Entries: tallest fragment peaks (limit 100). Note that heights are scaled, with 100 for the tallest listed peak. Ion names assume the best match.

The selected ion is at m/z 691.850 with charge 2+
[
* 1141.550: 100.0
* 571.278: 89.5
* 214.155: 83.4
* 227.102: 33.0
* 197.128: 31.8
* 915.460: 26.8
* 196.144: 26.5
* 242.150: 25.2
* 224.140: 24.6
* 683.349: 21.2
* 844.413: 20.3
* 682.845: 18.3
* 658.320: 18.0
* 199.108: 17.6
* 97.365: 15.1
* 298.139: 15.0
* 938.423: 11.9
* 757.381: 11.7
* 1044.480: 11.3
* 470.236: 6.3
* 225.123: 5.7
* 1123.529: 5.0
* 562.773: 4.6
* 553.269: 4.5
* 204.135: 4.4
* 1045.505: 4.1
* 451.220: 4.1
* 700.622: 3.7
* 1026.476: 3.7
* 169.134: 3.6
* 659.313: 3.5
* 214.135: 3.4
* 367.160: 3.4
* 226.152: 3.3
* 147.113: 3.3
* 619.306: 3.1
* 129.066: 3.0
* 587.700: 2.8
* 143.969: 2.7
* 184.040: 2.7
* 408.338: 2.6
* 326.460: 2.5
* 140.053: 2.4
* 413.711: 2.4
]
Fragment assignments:
  147.11 y1
  199.11 int PE-CO
  204.14 y2
  214.16 a2
  224.14 b2-H2O
  225.12 b2-NH3
  227.10 int PE
  242.15 b2
  298.14 int PEA
  413.71 y8-H2O++
  451.22 b4-NH3
  470.24 y4
  553.27 y5-H2O
  562.77 y11-NH3++
  571.28 y5
  619.31 y12-NH3++
  658.32 y6
  682.85 prec-H2O++
  683.35 prec-NH3++
  757.38 y7
  844.41 y8
  915.46 y9
  1026.48 y10-H2O
  1044.48 y10
  1123.53 y11-H2O
  1141.55 y11
Rank 1: QLPEASVSTHEGK - 0.99
Mods: none | Molecular formula: C58H95N17O22 | Monoisotopic mass: 1381.6838 Da | Backbone bonds with an ion: 10 of 12 | Protein match: D-3-phosphoglycerate dehydrogenase (Pden_0814, A1B082) | Residues: 117-129 | Species: Paracoccus denitrificans | Order taken from the database: Q1-L2, H10-E11

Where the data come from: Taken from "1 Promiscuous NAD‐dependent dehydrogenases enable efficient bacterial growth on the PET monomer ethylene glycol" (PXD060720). Organism: Paracoccus denitrificans SD1. Recorded for this sample: material: cells. Digestion protease: trypsin. Mass spectrometer: Orbitrap Exploris 480. Fragmentation method: HCD.